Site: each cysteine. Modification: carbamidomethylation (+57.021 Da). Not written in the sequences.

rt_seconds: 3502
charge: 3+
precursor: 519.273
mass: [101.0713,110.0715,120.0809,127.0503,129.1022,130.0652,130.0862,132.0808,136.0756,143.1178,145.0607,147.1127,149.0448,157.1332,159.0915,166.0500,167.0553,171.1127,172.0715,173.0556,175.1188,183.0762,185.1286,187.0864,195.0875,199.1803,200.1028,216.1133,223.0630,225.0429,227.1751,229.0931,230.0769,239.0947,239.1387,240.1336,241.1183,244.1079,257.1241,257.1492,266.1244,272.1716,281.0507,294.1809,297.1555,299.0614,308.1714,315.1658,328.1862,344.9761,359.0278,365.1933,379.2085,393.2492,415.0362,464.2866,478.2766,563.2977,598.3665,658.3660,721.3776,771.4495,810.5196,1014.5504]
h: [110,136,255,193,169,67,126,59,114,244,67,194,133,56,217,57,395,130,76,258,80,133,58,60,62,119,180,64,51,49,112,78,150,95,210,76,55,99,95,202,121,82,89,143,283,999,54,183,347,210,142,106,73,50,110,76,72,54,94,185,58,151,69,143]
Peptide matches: {"GDGIAQGWLGHAVFK": 0.99}
Chemical formula: C72H106N20O19
Share of listed intensity explained: 33%
From protein: Photosystem II CP47 reaction center protein (psbB, P31094)
Neutral mass: 1554.797 Da
Peak annotations:
173.0556: b2+
120.0809: imm F
159.0915: imm W
147.1127: y1+
658.3660: y6+
129.1022: y1-H2O+
771.4495: y7+
230.0769: b3+
294.1809: y2+
1014.5504: y9+
110.0715: imm H
130.0862: y1-NH3+
266.1244: internal-GHA
101.0713: imm Q
365.1933: internal-GHAV
257.1241: internal-AQG
464.2866: y4+
379.2085: internal-LGHA
145.0607: a2+
308.1714: internal-LGH
563.2977: y10-NH3++
393.2492: y3+

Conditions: Material from Synechococcus elongatus PCC 7942 = FACHB-805 was analysed. The study examines how thylakoid membranes and photosynthetic complexes are formed in the cyanobacterium Synechococcus elongatus PCC 7942. Thylakoid biogenesis was modulated by light: cultures were grown 14 days under growth light or high light, then the high-light culture was moved to low light for 5 days. Thylakoid membrane proteomes were compared across these stages by label-free quantification. Proteins were digested with trypsin. Data acquired on Q Exactive.